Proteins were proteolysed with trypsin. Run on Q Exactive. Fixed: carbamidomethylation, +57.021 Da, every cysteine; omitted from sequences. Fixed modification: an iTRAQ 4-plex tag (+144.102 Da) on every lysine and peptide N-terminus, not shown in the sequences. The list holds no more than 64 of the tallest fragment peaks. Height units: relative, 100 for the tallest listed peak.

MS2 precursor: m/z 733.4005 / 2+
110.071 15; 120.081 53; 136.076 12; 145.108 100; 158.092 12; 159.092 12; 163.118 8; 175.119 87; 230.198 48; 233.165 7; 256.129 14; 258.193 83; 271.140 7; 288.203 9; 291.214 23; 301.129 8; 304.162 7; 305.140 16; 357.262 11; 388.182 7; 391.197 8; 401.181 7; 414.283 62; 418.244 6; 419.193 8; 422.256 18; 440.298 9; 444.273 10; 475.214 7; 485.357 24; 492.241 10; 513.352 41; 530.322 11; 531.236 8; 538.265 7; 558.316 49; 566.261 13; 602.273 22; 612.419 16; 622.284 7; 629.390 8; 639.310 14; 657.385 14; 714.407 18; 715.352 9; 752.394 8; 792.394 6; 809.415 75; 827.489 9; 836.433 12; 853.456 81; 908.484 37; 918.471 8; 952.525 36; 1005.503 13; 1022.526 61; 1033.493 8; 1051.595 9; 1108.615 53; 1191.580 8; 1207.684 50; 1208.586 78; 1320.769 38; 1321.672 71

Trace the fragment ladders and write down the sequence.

The precursor sits at m/z 733.4005 with charge 2+, so the neutral mass is 1464.786 Da.

y ions: C-terminus first, starting mass water plus a proton (19.018):
y1 175.119: +156.101 = R
y2 304.162: +129.043 = E
y4 492.241: +188.079 = a gap that fits G + M, or S + T (order open)
y5 639.310: +147.069 = F
y6 752.394: +113.084 = L/I
y7 809.415: +57.021 = G
y8 908.484: +99.069 = V
y9 1022.526: +114.042 = N
Taking the last y ion from MH+ leaves 443.27 = a gap that fits L/I + W, after taking off the terminal +144.10 (order open)

From a start of one proton (1.007), the b ions read from the N-terminal end:
b1 258.193: +257.186 = L/I with the terminal +144.10
b2 444.273: +186.080 = W
b3 558.316: +114.043 = N
b4 657.385: +99.069 = V
b5 714.407: +57.022 = G
b6 827.489: +113.082 = L/I

The steps fix LWNVGLF[188.079 Da]ER, where a mass stands for residues that they leave open. I and L are not distinguished.

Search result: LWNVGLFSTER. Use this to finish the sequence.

188.079 = ST (calculated 188.080)
The peptide's calculated mass is 1464.785 Da.

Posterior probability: 99%
Annotation: {"175.119": "y1", "304.162": "y2", "492.241": "y4", "639.310": "y5", "752.394": "y6", "809.415": "y7", "908.484": "y8", "1022.526": "y9", "258.193": "b1", "444.273": "b2", "558.316": "b3", "657.385": "b4", "714.407": "b5", "827.489": "b6", "158.092": "y1-NH3", "388.182": "y3-NH3", "475.214": "y4-NH3", "622.284": "y5-NH3", "792.394": "y7-NH3", "1005.503": "y9-NH3", "1191.580": "y10-NH3", "230.198": "a1", "530.322": "a3", "629.390": "a4", "271.140": "NVG internal", "301.129": "WN internal", "120.081": "imm F", "159.092": "imm W", "145.108": "intact tag"}